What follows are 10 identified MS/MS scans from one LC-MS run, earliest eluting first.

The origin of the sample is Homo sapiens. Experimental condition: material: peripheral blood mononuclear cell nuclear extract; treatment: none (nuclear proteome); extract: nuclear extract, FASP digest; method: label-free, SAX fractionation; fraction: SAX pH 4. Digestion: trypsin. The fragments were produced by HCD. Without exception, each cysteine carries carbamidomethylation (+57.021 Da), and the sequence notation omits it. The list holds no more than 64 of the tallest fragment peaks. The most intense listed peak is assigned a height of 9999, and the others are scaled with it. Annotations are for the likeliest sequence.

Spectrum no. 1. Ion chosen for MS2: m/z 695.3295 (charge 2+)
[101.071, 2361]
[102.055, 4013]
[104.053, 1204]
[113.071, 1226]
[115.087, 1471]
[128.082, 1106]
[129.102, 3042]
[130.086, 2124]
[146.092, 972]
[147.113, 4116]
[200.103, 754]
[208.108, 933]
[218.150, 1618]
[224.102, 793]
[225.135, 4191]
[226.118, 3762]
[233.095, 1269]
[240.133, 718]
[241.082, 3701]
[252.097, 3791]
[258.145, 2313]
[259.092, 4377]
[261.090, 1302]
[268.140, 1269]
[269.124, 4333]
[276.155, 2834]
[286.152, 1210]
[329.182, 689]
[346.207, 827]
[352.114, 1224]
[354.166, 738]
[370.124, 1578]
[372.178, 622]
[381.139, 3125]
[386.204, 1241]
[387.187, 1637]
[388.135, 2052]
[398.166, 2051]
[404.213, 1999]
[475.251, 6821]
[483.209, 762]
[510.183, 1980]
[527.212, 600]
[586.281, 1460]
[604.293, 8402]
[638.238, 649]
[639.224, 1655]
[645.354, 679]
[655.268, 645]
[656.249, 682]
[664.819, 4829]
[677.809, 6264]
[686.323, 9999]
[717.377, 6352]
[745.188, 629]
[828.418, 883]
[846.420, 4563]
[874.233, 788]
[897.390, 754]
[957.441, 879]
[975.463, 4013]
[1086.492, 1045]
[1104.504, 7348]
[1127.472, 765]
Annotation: 147.113 -> y1 +K; 276.155 -> y2 +E; 404.213 -> y3 +Q; 475.251 -> y4 +A; 604.293 -> y5 +E; 717.377 -> y6 +I; 846.420 -> y7 +E; 975.463 -> y8 +E; 1104.504 -> y9 +E; 286.152 -> b2 +QR[Deamidated]; 129.102 -> y1-H2O; 130.086 -> y1-NH3; 258.145 -> y2-H2O; 386.204 -> y3-H2O; 387.187 -> y3-NH3; 586.281 -> y5-H2O; 1086.492 -> y9-H2O; 268.140 -> b2-H2O; 269.124 -> b2-NH3; 398.166 -> b3-NH3; 527.212 -> b4-NH3; 655.268 -> b5-H2O; 656.249 -> b5-NH3; 897.390 -> b7-H2O; 101.071 -> a1; 686.323 -> precursor-H2O 2+; 200.103 -> AQ internal; 241.082 -> EE-H2O internal; 259.092 -> EE internal; 354.166 -> EEI-H2O internal; 370.124 -> EEE-H2O internal; 372.178 -> EEI internal; 388.135 -> EEE internal; 102.055 -> immonium E
Proposed sequence: QR[Deamidated]EEEIEAQEK (prob. 99%)

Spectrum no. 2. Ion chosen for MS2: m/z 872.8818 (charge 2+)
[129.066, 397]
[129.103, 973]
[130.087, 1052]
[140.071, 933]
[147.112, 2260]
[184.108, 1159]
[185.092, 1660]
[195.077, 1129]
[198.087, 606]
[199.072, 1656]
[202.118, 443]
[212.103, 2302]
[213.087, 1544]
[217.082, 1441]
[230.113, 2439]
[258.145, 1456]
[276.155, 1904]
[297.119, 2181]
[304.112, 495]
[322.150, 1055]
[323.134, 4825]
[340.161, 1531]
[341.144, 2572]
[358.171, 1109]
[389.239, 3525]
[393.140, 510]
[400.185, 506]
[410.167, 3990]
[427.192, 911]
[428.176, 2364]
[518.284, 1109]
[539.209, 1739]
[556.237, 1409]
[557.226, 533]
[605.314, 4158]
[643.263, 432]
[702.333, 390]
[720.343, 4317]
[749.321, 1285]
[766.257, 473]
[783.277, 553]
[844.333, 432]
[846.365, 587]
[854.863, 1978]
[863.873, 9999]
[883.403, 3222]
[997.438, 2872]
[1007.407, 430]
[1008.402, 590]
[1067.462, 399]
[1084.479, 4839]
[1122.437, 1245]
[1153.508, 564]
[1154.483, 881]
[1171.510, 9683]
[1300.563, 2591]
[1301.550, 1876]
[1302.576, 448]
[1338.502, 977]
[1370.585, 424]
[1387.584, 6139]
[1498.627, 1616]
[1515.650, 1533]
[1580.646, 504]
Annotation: 147.112 -> y1 +K; 276.155 -> y2 +E; 389.239 -> y3 +L; 518.284 -> y4 +E; 605.314 -> y5 +S; 720.343 -> y6 +D; 883.403 -> y7 +Y; 997.438 -> y8 +N; 1084.479 -> y9 +S; 1171.510 -> y10 +S; 1300.563 -> y11 +E; 1387.584 -> y12 +S; 1515.650 -> y13 +Q; 230.113 -> b2 +QT; 358.171 -> b3 +Q; 129.103 -> y1-H2O; 130.087 -> y1-NH3; 258.145 -> y2-H2O; 702.333 -> y6-H2O; 1153.508 -> y10-H2O; 1154.483 -> y10-NH3; 1498.627 -> y13-NH3; 749.321 -> y13-H2O 2+; 212.103 -> b2-H2O; 213.087 -> b2-NH3; 340.161 -> b3-H2O; 341.144 -> b3-NH3; 427.192 -> b4-H2O; 428.176 -> b4-NH3; 556.237 -> b5-H2O; 643.263 -> b6-H2O; 1007.407 -> b9-H2O; 1122.437 -> b10-H2O; 1338.502 -> b12-H2O; 1580.646 -> b14-H2O; 202.118 -> a2; 863.873 -> precursor-H2O 2+; 199.072 -> SE-H2O internal; 217.082 -> SE internal; 304.112 -> SES internal; 393.140 -> NYD internal
Proposed sequence: QTQSESSNYDSELEK (prob. 99%)

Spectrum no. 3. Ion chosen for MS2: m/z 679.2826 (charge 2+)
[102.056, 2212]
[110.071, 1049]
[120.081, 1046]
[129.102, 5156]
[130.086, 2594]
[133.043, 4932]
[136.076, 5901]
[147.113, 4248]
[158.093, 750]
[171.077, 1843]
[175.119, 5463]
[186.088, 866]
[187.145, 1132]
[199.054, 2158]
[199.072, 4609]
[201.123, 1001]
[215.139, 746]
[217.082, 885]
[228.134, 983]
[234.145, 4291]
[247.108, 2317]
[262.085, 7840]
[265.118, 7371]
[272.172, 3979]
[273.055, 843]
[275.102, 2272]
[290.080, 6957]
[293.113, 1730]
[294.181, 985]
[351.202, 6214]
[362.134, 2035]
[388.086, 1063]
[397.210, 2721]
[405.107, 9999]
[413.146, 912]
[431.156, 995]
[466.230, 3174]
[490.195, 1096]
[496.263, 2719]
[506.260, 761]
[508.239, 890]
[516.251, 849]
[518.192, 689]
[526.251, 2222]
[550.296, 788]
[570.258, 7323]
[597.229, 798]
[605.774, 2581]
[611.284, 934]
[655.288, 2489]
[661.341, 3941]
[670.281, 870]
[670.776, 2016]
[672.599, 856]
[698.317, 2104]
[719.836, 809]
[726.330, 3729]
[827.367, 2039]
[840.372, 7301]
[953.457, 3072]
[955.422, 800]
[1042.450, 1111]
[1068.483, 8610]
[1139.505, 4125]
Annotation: 147.113 -> y1 +K; 234.145 -> y2 +S; 397.210 -> y3 +Y; 526.251 -> y4 +E; 655.288 -> y5 +E; 726.330 -> y6 +A; 840.372 -> y7 +N; 953.457 -> y8 +I; 1068.483 -> y9 +D; 290.080 -> b2 +CE; 405.107 -> b3 +D; 518.192 -> b4 +I; 129.102 -> y1-H2O; 130.086 -> y1-NH3; 508.239 -> y4-H2O; 133.043 -> a1; 262.085 -> a2; 490.195 -> a4; 670.281 -> precursor-H2O 2+; 158.093 -> NA-CO internal; 186.088 -> NA internal; 228.134 -> IN internal; 265.118 -> EY-CO internal; 275.102 -> EY-H2O internal; 293.113 -> EY internal; 102.056 -> immonium E; 136.076 -> immonium Y
Proposed sequence: CEDINAEEYSK (prob. 99%)

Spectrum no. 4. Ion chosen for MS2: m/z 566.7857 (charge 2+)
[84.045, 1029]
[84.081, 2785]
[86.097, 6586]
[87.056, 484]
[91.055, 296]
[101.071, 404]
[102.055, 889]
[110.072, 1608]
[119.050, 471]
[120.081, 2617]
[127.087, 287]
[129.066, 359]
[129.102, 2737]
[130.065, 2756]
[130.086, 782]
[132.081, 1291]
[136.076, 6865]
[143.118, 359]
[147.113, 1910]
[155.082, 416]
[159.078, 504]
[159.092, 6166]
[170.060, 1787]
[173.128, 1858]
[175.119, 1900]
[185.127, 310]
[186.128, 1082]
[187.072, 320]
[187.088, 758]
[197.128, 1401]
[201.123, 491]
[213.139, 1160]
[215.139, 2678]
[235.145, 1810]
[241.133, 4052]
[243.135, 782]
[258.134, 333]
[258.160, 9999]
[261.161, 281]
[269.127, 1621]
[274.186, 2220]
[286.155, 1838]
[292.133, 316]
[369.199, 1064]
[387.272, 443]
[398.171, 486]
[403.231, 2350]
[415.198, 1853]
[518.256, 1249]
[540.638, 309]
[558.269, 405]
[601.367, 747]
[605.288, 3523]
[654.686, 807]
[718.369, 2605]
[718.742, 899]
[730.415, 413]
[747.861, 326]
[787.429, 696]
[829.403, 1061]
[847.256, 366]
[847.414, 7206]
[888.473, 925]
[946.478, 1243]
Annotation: 175.119 -> y1 +R; 274.186 -> y2 +V; 403.231 -> y3 +E; 518.256 -> y4 +N[Deamidated]; 605.288 -> y5 +S; 718.369 -> y6 +I; 847.414 -> y7 +E; 946.478 -> y8 +V; 286.155 -> b2 +WV; 415.198 -> b3 +E; 829.403 -> y7-H2O; 258.160 -> a2; 558.269 -> precursor-NH3 2+; 173.128 -> IS-CO internal; 201.123 -> IS internal; 215.139 -> EI-CO internal; 243.135 -> EI internal; 84.045 -> immonium E-H2O; 86.097 -> immonium L/I; 102.055 -> immonium E; 159.092 -> immonium W
Proposed sequence: WVEISN[Deamidated]EVR (prob. 99%)

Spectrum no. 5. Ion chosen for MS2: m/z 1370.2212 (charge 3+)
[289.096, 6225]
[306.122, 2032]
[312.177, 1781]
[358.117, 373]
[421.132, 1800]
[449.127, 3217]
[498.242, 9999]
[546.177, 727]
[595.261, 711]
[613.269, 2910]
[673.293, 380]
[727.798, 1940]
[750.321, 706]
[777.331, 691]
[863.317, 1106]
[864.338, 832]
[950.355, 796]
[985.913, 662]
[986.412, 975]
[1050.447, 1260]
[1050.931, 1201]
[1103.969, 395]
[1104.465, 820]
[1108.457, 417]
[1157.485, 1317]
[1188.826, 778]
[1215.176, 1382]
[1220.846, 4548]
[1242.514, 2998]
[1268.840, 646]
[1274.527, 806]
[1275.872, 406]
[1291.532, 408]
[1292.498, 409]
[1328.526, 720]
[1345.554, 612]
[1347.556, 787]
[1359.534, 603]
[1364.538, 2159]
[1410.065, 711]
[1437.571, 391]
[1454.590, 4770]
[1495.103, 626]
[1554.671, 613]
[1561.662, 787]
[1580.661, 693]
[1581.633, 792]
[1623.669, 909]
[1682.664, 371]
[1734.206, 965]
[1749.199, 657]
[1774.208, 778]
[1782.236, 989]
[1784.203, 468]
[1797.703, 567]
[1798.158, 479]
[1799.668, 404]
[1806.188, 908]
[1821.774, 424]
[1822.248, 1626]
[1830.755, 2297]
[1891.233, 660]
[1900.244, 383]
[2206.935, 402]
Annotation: 312.177 -> y2 +HR; 498.242 -> y4 +GE; 613.269 -> y5 +N[Deamidated]; 750.321 -> y6 +H; 1242.514 -> y10; 1454.590 -> y12 +PD; 727.798 -> y12 2+; 777.331 -> y13 2+ +V; 985.913 -> y16 2+ +CKE; 1050.447 -> y17 2+ +E; 1157.485 -> y19 2+ +VD; 1345.554 -> y22 2+ +CTD; 1623.669 -> y28 2+; 1782.236 -> y31 2+ +PGY; 1830.755 -> y32 2+ +P; 289.096 -> b3 +CGA; 449.127 -> b4 +C; 546.177 -> b5 +P; 863.317 -> b8 +PGY; 950.355 -> b9 +S; 1291.532 -> b13; 1806.188 -> b32 2+; 595.261 -> y5-H2O; 1437.571 -> y12-NH3; 1821.774 -> y32-H2O 2+; 1822.248 -> y32-NH3 2+; 1797.703 -> b32-NH3 2+; 421.132 -> a4; 1364.538 -> precursor-NH3 3+; 986.412 -> y16 2+ 13C
Proposed sequence: CGACPPGYSGNGIQCTDVDECKEVPDACFNHN[Deamidated]GEHR (prob. 99%)

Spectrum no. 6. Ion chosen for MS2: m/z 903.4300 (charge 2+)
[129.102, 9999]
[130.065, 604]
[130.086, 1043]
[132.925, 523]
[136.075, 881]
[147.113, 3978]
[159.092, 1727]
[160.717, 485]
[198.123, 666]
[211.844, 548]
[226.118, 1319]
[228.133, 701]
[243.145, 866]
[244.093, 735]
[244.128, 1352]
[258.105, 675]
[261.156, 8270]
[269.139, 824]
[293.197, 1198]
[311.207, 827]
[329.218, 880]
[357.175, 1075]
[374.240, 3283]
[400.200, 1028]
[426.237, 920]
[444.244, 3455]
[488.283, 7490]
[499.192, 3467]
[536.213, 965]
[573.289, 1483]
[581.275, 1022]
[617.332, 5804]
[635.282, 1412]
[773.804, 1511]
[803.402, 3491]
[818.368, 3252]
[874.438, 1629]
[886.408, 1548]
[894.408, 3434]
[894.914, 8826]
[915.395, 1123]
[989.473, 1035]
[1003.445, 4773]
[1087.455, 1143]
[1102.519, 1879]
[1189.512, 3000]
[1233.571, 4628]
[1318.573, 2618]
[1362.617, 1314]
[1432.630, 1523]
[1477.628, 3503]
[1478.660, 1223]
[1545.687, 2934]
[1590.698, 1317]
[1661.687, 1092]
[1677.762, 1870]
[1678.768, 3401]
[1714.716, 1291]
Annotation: 147.113 -> y1 +K; 261.156 -> y2 +N; 374.240 -> y3 +L; 488.283 -> y4 +N; 617.332 -> y5 +E; 803.402 -> y6 +W; 874.438 -> y7 +A; 1102.519 -> y9 +NN; 1233.571 -> y10 +M; 1362.617 -> y11 +E; 1477.628 -> y12 +D; 1590.698 -> y13 +I; 1677.762 -> y14 +S; 329.218 -> b3 +KSI; 444.244 -> b4 +D; 573.289 -> b5 +E; 818.368 -> b7 +MN; 1003.445 -> b9 +NA; 1189.512 -> b10 +W; 1318.573 -> b11 +E; 1432.630 -> b12 +N; 1545.687 -> b13 +L; 129.102 -> y1-H2O; 130.086 -> y1-NH3; 243.145 -> y2-H2O; 244.128 -> y2-NH3; 198.123 -> b2-H2O; 311.207 -> b3-H2O; 426.237 -> b4-H2O; 915.395 -> b8-NH3; 894.408 -> precursor-H2O 2+; 894.914 -> precursor-NH3 2+; 228.133 -> NL internal; 244.093 -> EN internal; 357.175 -> ENL internal; 159.092 -> immonium W; 1678.768 -> y14 13C
Proposed sequence: KSIDEMNNAWENLNK (prob. 99%)

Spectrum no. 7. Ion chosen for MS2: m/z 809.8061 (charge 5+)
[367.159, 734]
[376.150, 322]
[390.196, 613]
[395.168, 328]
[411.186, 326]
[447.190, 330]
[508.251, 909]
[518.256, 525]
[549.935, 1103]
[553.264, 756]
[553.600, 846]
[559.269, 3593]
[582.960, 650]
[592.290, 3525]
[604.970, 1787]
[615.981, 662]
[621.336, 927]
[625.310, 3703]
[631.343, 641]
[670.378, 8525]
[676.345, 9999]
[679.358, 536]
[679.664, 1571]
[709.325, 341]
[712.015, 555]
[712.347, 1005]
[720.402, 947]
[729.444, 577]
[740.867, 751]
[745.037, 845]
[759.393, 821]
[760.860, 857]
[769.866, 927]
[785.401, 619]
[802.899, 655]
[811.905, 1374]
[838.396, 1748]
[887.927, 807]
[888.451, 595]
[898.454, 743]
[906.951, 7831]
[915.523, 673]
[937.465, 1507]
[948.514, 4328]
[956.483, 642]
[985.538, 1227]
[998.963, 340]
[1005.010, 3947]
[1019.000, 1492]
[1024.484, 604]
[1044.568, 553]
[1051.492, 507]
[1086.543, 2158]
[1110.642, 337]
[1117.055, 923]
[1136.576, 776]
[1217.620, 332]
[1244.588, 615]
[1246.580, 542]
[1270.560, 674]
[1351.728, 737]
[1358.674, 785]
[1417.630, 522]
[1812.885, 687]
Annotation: 729.444 -> y6; 915.523 -> y7 +W; 1044.568 -> y8 +E; 1812.885 -> y15; 906.951 -> y15 2+; 604.970 -> y15 3+; 956.483 -> y16 2+ +V; 1005.010 -> y17 2+ +P; 1086.543 -> y18 2+ +Y; 679.358 -> b6; 1024.484 -> b9 +TED; 769.866 -> b14 2+; 838.396 -> b15 2+ +H; 559.269 -> b15 3+; 887.927 -> b16 2+ +V; 592.290 -> b16 3+; 937.465 -> b17 2+ +V; 625.310 -> b17 3+; 1019.000 -> b18 2+ +Y; 679.664 -> b18 3+; 712.015 -> b19 3+ +P; 1117.055 -> b20 2+ +V; 745.037 -> b20 3+; 760.860 -> b14-H2O 2+; 712.347 -> b19 3+ 13C
Proposed sequence: RHQGTVTEDKNNASHVVYPVPGNLEEEEWVRPVMK (prob. 90%)

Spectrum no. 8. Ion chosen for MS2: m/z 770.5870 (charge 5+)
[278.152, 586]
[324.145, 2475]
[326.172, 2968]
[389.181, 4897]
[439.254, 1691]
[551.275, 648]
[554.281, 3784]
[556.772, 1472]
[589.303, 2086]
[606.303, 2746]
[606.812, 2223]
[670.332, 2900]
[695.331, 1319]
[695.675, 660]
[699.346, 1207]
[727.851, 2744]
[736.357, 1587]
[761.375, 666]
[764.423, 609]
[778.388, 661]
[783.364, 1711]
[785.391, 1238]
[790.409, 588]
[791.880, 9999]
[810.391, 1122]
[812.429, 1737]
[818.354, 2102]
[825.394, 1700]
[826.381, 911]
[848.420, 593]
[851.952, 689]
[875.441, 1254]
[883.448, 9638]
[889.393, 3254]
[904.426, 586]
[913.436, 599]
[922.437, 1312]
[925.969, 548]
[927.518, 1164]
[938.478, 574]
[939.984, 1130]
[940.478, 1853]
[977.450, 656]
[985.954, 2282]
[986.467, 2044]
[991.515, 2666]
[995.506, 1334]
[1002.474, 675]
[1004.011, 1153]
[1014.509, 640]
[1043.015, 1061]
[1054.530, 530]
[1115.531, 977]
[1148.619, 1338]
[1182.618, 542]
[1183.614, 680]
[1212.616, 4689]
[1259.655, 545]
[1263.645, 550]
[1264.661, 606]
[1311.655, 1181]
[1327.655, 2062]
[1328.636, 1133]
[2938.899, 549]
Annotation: 818.354 -> y7; 889.393 -> y8 +A; 1002.474 -> y9 +I; 1212.616 -> y11 +PL; 606.812 -> y11 2+; 1327.655 -> y12 +D; 785.391 -> y14 2+ +EI; 883.448 -> y16 2+ +PV; 589.303 -> y16 3+; 939.984 -> y17 2+ +L; 1004.011 -> y18 2+ +Q; 324.145 -> b2 +WH; 551.275 -> b4 +NL; 556.772 -> b10 2+; 606.303 -> b11 2+ +V; 670.332 -> b12 2+ +Q; 727.851 -> b13 2+ +D; 791.880 -> b14 2+ +Q; 985.954 -> b17 2+ +PYQ; 695.331 -> b18 3+ +L; 825.394 -> y8-CH4SO; 938.478 -> y9-CH4SO; 1148.619 -> y11-CH4SO; 1263.645 -> y12-CH4SO; 995.506 -> y18-NH3 2+; 783.364 -> b14-NH3 2+; 913.436 -> b16-NH3 2+; 977.450 -> b17-NH3 2+; 326.172 -> PVE internal; 389.181 -> QPY internal; 439.254 -> LPVE internal; 554.281 -> PVEID internal
Proposed sequence: WHNLPAHQGAVQDQPYQLPVEIDPLIASNTGM[Oxidation]HR (prob. 90%)

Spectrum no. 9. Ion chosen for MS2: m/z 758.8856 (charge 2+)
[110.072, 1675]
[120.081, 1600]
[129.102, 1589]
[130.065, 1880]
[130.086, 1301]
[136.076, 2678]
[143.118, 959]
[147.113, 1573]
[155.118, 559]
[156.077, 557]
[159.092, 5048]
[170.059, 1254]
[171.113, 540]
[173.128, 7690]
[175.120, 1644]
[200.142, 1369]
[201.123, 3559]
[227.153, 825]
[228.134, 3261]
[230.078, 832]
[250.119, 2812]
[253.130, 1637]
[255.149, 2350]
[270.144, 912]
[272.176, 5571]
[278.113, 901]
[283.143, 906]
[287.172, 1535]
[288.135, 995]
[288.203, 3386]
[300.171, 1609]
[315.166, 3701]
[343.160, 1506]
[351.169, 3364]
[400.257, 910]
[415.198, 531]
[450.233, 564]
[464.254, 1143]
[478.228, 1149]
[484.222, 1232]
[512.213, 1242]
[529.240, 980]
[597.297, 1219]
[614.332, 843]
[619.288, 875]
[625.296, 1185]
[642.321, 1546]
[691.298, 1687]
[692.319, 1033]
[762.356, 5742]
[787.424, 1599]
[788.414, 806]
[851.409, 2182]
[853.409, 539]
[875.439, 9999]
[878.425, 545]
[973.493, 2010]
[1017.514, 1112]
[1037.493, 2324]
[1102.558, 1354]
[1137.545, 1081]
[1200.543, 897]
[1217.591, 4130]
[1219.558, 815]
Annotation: 175.120 -> y1 +R; 288.203 -> y2 +L; 762.356 -> y6; 875.439 -> y7 +L; 1102.558 -> y9 +NI; 1217.591 -> y10 +D; 300.171 -> b2 +WL; 415.198 -> b3 +D; 529.240 -> b4 +N; 642.321 -> b5 +I; 512.213 -> b4-NH3; 625.296 -> b5-NH3; 272.176 -> a2; 614.332 -> a5; 343.160 -> LDN internal; 159.092 -> immonium W
Proposed sequence: WLDNILACQDLR (prob. 99%)

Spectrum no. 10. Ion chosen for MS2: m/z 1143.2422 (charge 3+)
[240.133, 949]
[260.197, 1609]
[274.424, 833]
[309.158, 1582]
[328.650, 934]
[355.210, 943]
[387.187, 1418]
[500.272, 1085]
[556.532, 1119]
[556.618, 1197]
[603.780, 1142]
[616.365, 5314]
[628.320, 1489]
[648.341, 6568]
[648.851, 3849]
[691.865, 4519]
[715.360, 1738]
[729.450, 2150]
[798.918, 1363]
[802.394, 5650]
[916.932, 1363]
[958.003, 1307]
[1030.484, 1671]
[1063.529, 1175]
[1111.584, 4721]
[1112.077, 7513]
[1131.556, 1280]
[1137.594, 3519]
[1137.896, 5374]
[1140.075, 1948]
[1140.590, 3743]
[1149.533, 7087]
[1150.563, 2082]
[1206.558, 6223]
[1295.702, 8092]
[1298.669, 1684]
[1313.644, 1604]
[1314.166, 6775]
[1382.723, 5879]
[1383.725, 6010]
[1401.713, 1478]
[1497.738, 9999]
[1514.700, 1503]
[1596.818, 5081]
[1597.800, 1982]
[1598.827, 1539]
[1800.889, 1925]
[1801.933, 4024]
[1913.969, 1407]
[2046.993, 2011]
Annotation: 260.197 -> y2 +LK; 616.365 -> y6; 729.450 -> y7 +L; 1295.702 -> y13; 648.341 -> y13 2+; 1382.723 -> y14 +S; 691.865 -> y14 2+; 1497.738 -> y15 +D; 1596.818 -> y16 +V; 798.918 -> y16 2+; 1800.889 -> y18 +GF; 1913.969 -> y19 +L; 1111.584 -> y22 2+ +PPN; 1140.075 -> y23 2+ +G; 1313.644 -> y26 2+ +PSY; 387.187 -> b3 +KEE; 500.272 -> b4 +L; 628.320 -> b6 +GA; 715.360 -> b7 +S; 802.394 -> b8 +S; 1149.533 -> b11 +PSY; 1206.558 -> b12 +G; 603.780 -> b12 2+; 1514.700 -> b15 +PPN; 1131.556 -> y23-NH3 2+; 240.133 -> b2-H2O; 1112.077 -> y22 2+ 13C; 1383.725 -> y14 13C
Proposed sequence: KEELGASSPSYGPPNLGFVDSPSSGTHLGGLELK (prob. 90%)